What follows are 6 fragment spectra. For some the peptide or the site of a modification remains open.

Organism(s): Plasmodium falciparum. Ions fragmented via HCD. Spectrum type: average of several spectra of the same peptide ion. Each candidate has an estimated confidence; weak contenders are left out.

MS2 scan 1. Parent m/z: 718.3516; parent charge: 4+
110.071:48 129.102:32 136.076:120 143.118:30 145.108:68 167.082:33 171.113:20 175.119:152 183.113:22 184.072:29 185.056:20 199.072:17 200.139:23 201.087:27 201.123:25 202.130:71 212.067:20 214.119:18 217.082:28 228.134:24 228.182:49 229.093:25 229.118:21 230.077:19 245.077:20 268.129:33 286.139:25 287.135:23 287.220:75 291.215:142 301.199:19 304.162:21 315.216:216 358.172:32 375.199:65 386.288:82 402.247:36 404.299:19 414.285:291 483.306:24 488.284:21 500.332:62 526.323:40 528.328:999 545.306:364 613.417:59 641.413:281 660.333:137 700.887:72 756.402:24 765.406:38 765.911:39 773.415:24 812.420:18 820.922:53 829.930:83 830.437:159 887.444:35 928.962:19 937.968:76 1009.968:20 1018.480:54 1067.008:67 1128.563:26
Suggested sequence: (itraq4)-GLVNIPC(cam)TDEEK(itraq4)S(ph)TQGLDGLAER
Estimated confidence: 60%
Other possibilities: (itraq4)-GLVNIPC(cam)TDEEK(itraq4)ST(ph)QGLDGLAER (40%)
Too few site-determining ions to place the modification firmly.
Peaks accounted for (top candidate):
528.328 → b_4
545.306 → y_5
414.285 → b_3
641.413 → b_5
315.216 → b_2
830.437 → y_8
175.119 → y_1
660.333 → y_6
829.930 → y_14-H3PO4++
386.288 → a_3
937.968 → y_16-H3PO4++
287.220 → a_2
700.887 → y_12-H3PO4++
202.130 → b_1
145.108 → intact tag
375.199 → y_3
500.332 → a_4
613.417 → a_5
765.911 → y_13-H3PO4++ 13C
765.406 → y_13-H3PO4++
402.247 → int(EK(itraq4))
887.444 → y_15-H3PO4++
358.172 → y_3-NH3
143.118 → int(GL-CO)
217.082 → int(TD)
201.087 → int(AE)
1128.563 → y_11-H3PO4
201.123 → int(LD-CO)
286.139 → int(GLD)
773.415 → y_7
228.134 → int(NI)
287.135 → y_2-NH3
200.139 → int(NI-CO)
229.118 → int(LD)
304.162 → y_2
488.284 → y_4
245.077 → int(DE)
171.113 → int(GL)
214.119 → int(VN)
199.072 → int(TD-H2O)

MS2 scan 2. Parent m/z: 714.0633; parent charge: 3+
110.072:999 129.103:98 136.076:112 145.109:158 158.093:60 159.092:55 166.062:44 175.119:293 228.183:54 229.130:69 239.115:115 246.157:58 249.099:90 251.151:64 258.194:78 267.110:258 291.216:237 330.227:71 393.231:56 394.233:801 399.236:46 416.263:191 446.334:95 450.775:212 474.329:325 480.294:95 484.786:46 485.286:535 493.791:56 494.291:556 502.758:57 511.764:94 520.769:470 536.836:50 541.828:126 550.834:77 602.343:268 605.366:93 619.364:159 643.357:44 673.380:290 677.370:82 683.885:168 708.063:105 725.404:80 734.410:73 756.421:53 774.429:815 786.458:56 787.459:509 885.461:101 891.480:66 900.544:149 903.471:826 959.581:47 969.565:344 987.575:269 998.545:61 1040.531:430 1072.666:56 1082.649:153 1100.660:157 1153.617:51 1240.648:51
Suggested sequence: (itraq4)-GK(itraq4)PTDLSIHETAWGLAR
Estimated confidence: 99%
Peaks accounted for:
110.072 → imm H
903.471 → y_8
774.429 → y_7
394.233 → b_5++
494.291 → b_7++
485.286 → b_7-H2O++
787.459 → b_5
520.769 → y_9++
1040.531 → y_9
969.565 → b_7-H2O
474.329 → b_2
175.119 → y_1
673.380 → y_6
987.575 → b_7
602.343 → y_5
267.110 → int(HE)
450.775 → b_6++
416.263 → y_4
683.885 → b_10++
619.364 → b_9++
145.109 → intact tag
1100.660 → b_8
1082.649 → b_8-H2O
900.544 → b_6
541.828 → b_8-H2O++
239.115 → int(HE-CO)
708.063 → precursor-H2O+++
885.461 → y_8-H2O
446.334 → a_2
511.764 → y_9-H2O++
249.099 → int(HE-H2O)
677.370 → y_12++
725.404 → b_11-H2O++
550.834 → b_8++
734.410 → b_11++
229.130 → y_2-NH3
891.480 → b_14++
251.151 → int(IH)
158.093 → y_1-NH3
246.157 → y_2
1072.666 → a_8
159.092 → imm W
756.421 → y_7-H2O
1240.648 → y_11
1153.617 → y_10
959.581 → a_7
399.236 → y_4-NH3

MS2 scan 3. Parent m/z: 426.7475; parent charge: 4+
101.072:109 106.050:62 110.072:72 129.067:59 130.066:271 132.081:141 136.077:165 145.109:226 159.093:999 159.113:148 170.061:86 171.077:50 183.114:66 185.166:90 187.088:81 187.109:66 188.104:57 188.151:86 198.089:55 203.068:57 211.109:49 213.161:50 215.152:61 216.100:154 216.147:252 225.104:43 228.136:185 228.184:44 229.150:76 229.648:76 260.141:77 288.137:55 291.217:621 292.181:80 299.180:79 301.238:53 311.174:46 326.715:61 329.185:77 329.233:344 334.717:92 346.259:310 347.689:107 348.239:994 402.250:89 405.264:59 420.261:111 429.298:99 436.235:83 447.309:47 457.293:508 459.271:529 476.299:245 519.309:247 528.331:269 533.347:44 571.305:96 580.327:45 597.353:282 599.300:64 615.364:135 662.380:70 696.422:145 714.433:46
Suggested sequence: (itraq4)-ALQASVLNTWQGK(itraq4)
Estimated confidence: 99%
Peaks accounted for:
159.093 → imm W
348.239 → y_2
291.217 → y_1
459.271 → y_3-NH3
457.293 → b_3
329.233 → b_2
597.353 → b_5-H2O
528.331 → b_4
216.147 → b_1
476.299 → y_3
145.109 → intact tag
228.136 → int(LN)
216.100 → int(NT)
159.113 → int(SV-CO)
696.422 → b_6-H2O
615.364 → b_5
101.072 → imm Q
429.298 → a_3
185.166 → int(VL-CO)
188.151 → a_1
329.185 → int(LNT)
260.141 → int(TW-CO)
662.380 → y_4
187.109 → int(SV)
188.104 → int(NT-CO)
288.137 → int(TW)
198.089 → int(NT-H2O)
301.238 → a_2
213.161 → int(VL)
714.433 → b_6
311.174 → int(LNT-H2O)

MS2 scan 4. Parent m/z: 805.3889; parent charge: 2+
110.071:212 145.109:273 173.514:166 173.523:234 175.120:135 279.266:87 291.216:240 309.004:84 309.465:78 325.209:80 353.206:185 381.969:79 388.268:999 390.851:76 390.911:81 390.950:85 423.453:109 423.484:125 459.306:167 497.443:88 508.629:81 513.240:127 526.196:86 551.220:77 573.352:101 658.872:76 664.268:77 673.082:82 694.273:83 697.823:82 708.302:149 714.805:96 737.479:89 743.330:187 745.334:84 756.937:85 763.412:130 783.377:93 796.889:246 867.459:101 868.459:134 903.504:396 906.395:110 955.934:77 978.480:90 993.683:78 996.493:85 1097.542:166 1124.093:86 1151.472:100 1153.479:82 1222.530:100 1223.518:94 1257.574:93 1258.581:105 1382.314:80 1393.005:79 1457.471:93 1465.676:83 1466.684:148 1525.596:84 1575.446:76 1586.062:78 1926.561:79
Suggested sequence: (itraq4)-AHC(cam)TEYMNAPK(itraq4)
Estimated confidence: 99%
Peaks accounted for:
388.268 → y_2
145.109 → intact tag
796.889 → precursor-NH3++
291.216 → y_1
110.071 → imm H
743.330 → b_5
353.206 → b_2
459.306 → y_3
1097.542 → y_8
513.240 → b_3
906.395 → b_6
1258.581 → y_9 13C
573.352 → y_4
867.459 → y_6
1222.530 → b_9
1151.472 → b_8
1223.518 → b_9 13C
1257.574 → y_9
978.480 → y_7-H2O
996.493 → y_7
697.823 → y_10++
325.209 → a_2

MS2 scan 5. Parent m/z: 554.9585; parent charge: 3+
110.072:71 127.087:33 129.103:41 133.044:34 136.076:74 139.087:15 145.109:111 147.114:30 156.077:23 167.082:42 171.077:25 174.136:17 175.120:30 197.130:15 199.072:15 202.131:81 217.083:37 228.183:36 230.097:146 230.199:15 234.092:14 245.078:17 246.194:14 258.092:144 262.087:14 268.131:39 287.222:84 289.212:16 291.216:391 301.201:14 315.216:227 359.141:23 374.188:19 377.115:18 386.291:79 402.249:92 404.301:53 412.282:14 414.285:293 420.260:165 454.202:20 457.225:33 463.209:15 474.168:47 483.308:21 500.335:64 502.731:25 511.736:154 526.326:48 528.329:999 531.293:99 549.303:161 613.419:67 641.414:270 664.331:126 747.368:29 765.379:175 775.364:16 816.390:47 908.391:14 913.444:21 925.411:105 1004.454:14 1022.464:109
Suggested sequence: (itraq4)-GLVNIPC(cam)TDEEK(itraq4)
Estimated confidence: 99%
Peaks accounted for:
528.329 → b_4
291.216 → y_1
414.285 → b_3
641.414 → b_5
315.216 → b_2
765.379 → y_5
420.260 → y_2
549.303 → y_3
511.736 → y_7++
230.097 → int(PC(cam)-CO)
258.092 → int(PC(cam))
664.331 → y_4
145.109 → intact tag
1022.464 → y_7
925.411 → y_6
531.293 → y_3-H2O
402.249 → y_2-H2O
287.222 → a_2
202.131 → b_1
386.291 → a_3
613.419 → a_5
500.335 → a_4
474.168 → int(PC(cam)TD)
217.083 → int(TD)
133.044 → imm C(cam)
747.368 → y_5-H2O
502.731 → y_7-H2O++
359.141 → int(PC(cam)T)
454.202 → y_6-H2O++
374.188 → y_5-H2O++
377.115 → int(C(cam)TD)
174.136 → a_1
245.078 → int(DE)
199.072 → int(TD-H2O)
463.209 → y_6++
262.087 → int(C(cam)T)
1004.454 → y_7-H2O
908.391 → y_6-NH3
234.092 → int(C(cam)T-CO)

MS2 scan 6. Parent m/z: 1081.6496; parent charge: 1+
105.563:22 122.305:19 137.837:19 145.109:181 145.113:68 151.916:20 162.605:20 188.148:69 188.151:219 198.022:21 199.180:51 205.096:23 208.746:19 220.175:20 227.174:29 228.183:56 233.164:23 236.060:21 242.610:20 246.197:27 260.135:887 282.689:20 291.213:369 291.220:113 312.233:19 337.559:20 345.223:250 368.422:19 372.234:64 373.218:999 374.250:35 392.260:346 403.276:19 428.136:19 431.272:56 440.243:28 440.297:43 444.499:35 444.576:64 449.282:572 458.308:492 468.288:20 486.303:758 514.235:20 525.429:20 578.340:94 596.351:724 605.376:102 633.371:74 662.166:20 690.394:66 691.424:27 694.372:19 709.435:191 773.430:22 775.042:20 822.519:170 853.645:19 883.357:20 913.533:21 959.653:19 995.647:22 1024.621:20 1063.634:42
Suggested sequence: (itraq4)-DLLFGTK(itraq4)
Estimated confidence: 99%
Peaks accounted for:
373.218 → b_2
260.135 → b_1
486.303 → b_3
596.351 → y_4
449.282 → y_3
458.308 → a_3
291.213 → y_1
392.260 → y_2
345.223 → a_2
709.435 → y_5
145.109 → intact tag
822.519 → y_6
605.376 → a_4
578.340 → y_4-H2O
633.371 → b_4
690.394 → b_5
431.272 → y_3-H2O
199.180 → int(LL-CO)
1063.634 → precursor-H2O
374.250 → y_2-H2O
227.174 → int(LL)
691.424 → y_5-H2O
205.096 → int(FG)
773.430 → b_6-H2O